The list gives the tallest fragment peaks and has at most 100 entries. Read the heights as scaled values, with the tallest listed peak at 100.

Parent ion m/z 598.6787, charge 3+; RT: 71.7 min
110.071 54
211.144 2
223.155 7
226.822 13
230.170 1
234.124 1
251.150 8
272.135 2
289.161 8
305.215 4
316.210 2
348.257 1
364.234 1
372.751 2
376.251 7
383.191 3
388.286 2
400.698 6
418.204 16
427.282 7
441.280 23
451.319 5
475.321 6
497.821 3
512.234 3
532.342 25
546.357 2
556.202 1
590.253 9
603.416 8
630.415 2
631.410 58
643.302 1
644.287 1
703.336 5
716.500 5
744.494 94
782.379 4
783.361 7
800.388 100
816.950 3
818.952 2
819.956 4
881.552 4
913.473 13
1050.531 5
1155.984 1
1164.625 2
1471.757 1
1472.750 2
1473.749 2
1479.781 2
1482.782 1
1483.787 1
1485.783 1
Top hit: [TMTpro]-AVGVLHLPLGDENR
Assignment confidence: 99%
Modifications: a TMTpro tag on the N-terminus
Molecular formula: C73[13C]7H133N21[15N]2O23
Precursor error: +1.3 ppm
Share of listed intensity explained: 89%
Bonds covered: 11 of 13
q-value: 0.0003
Identified fragments: imm(H) (110.071); internal LP (211.144); internal LH-CO (223.155); internal LH (251.150); y(2)-NH3 (272.135); y(2) (289.161); tag ion (305.215); a(1) (348.257); internal LHL (364.234); b(1) (376.251); internal PLGD (383.191); y(7)^2+ (400.698); y(3) (418.204); b(6)^2+ (441.280); b(2) (475.321); b(7)^2+ (497.821); internal PLGDE (512.234); b(3) (532.342); y(5) (590.253); a(4) (603.416); b(4) (631.410); y(6) (703.336); a(5) (716.500); b(5) (744.494); y(7)-H2O (782.379); y(7)-NH3 (783.361); y(7) (800.388); b(6) (881.552); y(8) (913.473); y(9) (1050.531)

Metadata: Digest: trypsin. The experiment used Orbitrap Fusion Lumos as its mass spectrometer.